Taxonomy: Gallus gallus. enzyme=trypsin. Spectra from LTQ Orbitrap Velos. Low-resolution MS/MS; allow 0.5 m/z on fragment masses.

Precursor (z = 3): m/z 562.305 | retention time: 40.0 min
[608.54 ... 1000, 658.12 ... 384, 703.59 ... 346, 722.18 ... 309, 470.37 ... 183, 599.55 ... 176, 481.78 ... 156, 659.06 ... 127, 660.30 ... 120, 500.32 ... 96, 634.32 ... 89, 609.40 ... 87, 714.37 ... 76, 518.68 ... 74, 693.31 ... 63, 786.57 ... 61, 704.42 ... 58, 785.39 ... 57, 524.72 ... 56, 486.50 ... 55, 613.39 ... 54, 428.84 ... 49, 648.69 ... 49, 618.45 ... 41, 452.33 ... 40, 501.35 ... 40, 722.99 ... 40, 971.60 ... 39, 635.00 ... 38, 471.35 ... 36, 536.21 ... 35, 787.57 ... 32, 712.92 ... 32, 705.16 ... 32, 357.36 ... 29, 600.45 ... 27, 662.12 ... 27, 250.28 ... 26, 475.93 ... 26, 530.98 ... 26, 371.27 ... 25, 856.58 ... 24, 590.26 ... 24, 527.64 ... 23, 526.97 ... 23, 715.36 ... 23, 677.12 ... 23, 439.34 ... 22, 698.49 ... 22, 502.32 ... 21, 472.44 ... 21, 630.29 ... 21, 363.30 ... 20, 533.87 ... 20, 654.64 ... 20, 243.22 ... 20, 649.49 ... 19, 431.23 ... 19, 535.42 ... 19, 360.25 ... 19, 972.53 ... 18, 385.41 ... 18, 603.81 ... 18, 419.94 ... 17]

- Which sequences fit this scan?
  IEKVPFDAATLHTSR
Probability: 0.99

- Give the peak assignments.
  363.30 → y3
371.27 → b3
428.84 → y8++
452.33 → b4-H2O
470.37 → b4
471.35 → b4 13C
481.78 → y13+++
500.32 → y4
501.35 → y4 13C
599.55 → y11-H2O++
608.54 → y11++
613.39 → y5
658.12 → y12++
662.12 → b12++
703.59 → b13-H2O++
722.18 → y13++
785.39 → y7
786.57 → y14++
856.58 → y8

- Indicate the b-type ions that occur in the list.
  b3, b4 and b12.

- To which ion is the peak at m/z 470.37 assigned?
  The identity of the m/z 470.37 peak is b4: the first 4 residues (IEKV), charge 1+.

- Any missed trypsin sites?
  1, namely after K3.

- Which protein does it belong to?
  Gelsolin (GSN, O93510), residues 413 to 427.